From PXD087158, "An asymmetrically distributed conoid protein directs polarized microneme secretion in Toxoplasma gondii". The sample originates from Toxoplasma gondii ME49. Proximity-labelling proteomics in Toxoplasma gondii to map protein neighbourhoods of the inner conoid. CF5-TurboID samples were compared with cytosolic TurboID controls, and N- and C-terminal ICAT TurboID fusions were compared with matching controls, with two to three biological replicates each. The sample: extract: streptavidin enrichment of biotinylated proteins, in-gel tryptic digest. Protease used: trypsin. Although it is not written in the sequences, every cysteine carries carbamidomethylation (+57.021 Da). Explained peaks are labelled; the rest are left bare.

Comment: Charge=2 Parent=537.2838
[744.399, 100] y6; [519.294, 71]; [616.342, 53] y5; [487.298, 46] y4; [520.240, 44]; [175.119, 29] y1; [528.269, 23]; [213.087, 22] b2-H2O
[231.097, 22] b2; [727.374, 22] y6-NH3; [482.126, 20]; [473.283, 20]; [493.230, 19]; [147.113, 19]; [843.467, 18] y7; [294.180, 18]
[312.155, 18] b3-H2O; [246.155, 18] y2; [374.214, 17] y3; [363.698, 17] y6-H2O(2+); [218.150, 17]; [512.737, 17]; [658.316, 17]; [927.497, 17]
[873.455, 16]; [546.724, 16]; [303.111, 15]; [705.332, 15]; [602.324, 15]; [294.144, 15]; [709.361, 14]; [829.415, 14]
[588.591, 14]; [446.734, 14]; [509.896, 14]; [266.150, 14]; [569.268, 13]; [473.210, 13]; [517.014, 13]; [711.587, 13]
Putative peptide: ETVQEIQAR
Posterior probability: 0.99
Calculated monoisotopic mass: 1072.5513 Da
Mass error: +1.6 ppm
Matched intensity: 42%
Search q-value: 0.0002
Organism: Toxoplasma gondii
Order not shown by the fragments: E1-T2